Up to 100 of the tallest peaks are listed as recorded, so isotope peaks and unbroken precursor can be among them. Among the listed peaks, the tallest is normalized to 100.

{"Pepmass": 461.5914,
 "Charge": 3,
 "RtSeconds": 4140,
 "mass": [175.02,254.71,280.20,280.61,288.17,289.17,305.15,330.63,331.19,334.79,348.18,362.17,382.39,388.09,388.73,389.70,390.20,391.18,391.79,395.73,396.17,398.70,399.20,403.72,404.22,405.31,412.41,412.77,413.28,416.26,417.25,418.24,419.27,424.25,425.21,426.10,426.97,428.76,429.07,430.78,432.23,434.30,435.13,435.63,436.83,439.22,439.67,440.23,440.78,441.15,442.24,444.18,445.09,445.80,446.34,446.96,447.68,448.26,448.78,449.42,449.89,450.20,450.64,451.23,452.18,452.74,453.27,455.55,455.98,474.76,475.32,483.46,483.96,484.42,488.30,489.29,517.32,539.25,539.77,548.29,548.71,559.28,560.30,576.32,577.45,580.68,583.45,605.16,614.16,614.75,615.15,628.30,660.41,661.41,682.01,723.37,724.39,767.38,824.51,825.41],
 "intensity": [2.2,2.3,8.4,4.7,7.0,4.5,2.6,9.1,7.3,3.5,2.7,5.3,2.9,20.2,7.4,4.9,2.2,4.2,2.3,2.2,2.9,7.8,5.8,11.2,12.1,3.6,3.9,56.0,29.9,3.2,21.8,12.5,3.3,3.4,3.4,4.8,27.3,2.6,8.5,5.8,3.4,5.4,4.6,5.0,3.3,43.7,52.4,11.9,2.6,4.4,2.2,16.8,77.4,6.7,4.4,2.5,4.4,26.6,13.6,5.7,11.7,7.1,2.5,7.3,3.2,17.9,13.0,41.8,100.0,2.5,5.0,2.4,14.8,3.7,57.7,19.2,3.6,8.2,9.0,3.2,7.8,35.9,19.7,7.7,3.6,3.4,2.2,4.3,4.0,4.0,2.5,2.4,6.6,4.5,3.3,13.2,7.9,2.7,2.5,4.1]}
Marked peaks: 175.02 = y1; 288.17 = y2; 417.25 = y3; 488.30 = y4; 559.28 = y5; 280.20 = y5^2; 660.41 = y6; 330.63 = y6^2; 576.32 = b3; 723.37 = b4; 824.51 = b5; 412.77 = b5^2; 448.26 = b6^2; 483.96 = b7^2; 452.74 = y8-18^2; 439.22 = b6-18^2; 539.25 = b8-18^2; 404.22 = b1 or y7^2; 455.55 = p-18^3; 489.29 = y4+i; 577.45 = b3+i; 724.39 = b4+i
Peptide call: [TMTpro]-VGDFTAAEIR
Probability: 0.99
Molecular formula: C55[13C]7H100N14[15N]2O19
Error: -0.2 ppm
Explained intensity: 38%
Bonds covered: 7 of 9
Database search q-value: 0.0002
Protein match: Glycerophosphoryl diester phosphodiesterase (KY5_1899, A0A291Q610)
Residues: 111-120
Measured neutral mass: 1381.752 Da

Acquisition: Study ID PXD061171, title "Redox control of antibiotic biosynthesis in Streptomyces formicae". This one is from Streptomyces formicae. Experimental condition: material: whole-cell biomass; medium: SFM agar; time: 5 days growth. Peptides were produced with trypsin as the protease. The fragmentation method was CID, and the measurements were made on Orbitrap Eclipse. Expect fragment mass errors of up to 0.5 m/z.